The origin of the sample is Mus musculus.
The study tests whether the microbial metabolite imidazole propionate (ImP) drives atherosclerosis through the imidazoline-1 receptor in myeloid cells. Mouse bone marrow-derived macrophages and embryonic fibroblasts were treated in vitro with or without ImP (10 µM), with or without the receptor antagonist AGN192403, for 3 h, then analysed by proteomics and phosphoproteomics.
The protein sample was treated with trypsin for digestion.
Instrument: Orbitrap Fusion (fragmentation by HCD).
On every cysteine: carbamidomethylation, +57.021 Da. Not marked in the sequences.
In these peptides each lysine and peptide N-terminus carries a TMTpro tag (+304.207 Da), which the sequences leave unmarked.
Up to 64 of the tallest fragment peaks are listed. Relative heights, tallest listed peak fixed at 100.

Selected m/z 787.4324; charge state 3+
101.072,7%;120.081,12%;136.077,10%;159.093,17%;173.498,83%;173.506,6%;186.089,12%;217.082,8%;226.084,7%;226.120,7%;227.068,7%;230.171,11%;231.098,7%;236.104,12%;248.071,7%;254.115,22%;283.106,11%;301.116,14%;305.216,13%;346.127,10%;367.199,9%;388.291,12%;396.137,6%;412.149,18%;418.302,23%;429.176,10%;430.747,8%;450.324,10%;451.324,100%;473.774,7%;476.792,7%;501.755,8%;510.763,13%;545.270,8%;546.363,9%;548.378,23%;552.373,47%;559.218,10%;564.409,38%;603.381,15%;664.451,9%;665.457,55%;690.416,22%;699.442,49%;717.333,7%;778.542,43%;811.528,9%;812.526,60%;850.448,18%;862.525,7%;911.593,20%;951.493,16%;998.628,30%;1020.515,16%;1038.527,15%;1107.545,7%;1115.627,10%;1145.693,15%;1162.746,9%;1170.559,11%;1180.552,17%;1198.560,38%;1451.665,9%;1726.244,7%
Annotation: {"y1": 451.324, "y2": 564.409, "y3": 665.457, "y4": 778.542, "y8": 1162.746, "b1": 418.302, "b2": 546.363, "b3": 603.381, "b4": 690.416, "b5": 850.448, "b6": 951.493, "b7": 1038.527, "b8": 1198.560, "b7-18": 1020.515, "b8-18": 1180.552, "b11-18": 1451.665, "a8": 1170.559, "immonium Q": 101.072, "tag ion": 305.216}
Sequences that fit:
1. LQGSCTSCPSSIITLK (0.99)
PTMs: only the fixed ones; Precursor error: +0.7 ppm; Matched intensity: 41%; Bond coverage: 12 of 15; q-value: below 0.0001; Protein match: NFU1 iron-sulfur cluster scaffold homolog, mitochondrial (Nfu1, Q9QZ23); Protein positions: 206-221; Species: Mus musculus; Observed mass: 2359.275 Da; Order taken from the database: P9-I12